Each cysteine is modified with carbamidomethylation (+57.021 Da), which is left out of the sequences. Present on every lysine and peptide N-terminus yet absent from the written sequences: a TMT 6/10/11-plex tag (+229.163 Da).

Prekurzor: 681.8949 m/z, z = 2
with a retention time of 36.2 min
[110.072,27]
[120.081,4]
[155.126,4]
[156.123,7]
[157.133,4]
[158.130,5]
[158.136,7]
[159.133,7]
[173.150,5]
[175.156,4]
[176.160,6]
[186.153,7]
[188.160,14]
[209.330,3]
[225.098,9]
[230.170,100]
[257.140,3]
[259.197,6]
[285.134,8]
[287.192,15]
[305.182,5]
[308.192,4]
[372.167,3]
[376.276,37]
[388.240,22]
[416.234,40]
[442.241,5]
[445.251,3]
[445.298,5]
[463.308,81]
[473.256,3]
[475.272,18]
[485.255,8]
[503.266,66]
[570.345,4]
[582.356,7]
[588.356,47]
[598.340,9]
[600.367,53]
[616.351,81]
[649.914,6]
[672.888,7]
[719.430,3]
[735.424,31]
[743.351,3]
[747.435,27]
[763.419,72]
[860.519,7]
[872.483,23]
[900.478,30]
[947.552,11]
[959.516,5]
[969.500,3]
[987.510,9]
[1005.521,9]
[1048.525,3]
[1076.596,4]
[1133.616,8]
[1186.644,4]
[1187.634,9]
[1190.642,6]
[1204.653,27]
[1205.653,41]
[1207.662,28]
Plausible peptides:
* GESLFHSK (prob. 0.99)
Mods: only the fixed ones
Monoisotopic mass: 1361.7709 Da
Explained intensity: 78%
Bonds covered: 7 of 7
Source protein: Epithelial cell adhesion molecule (EPCAM, P16422)
Species: Homo sapiens
Observed mass: 1361.775 Da
Residues the ladder does not order: none
Explained peaks: 110.072 H immonium, 120.081 F immonium, 225.098 int(HS), 230.170 intact tag, 257.140 int(FH-CO), 259.197 a(1), 285.134 int(FH), 287.192 b(1), 372.167 int(FHS), 376.276 y(1), 388.240 a(2), 416.234 b(2), 445.298 y(2)-H2O, 463.308 y(2), 475.272 a(3), 485.255 b(3)-H2O, 503.266 b(3), 582.356 y(3)-H2O, 588.356 a(4), 598.340 b(4)-H2O, 600.367 y(3), 616.351 b(4), 672.888 precursor-H2O++, 735.424 a(5), 747.435 y(4), 763.419 b(5), 860.519 y(5), 872.483 a(6), 900.478 b(6), 947.552 y(6), 959.516 a(7), 969.500 b(7)-H2O, 987.510 b(7), 1076.596 y(7)

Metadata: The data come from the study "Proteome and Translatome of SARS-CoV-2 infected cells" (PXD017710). Organism: Homo sapiens. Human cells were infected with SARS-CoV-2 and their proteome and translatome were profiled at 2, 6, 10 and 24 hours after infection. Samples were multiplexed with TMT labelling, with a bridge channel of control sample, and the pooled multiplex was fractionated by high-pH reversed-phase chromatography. Sample details: run type: fraction series; material: cells; fraction: 7. The peptides result from digestion with trypsin. Tandem mass spectra were obtained on Q Exactive HF by means of HCD fragmentation.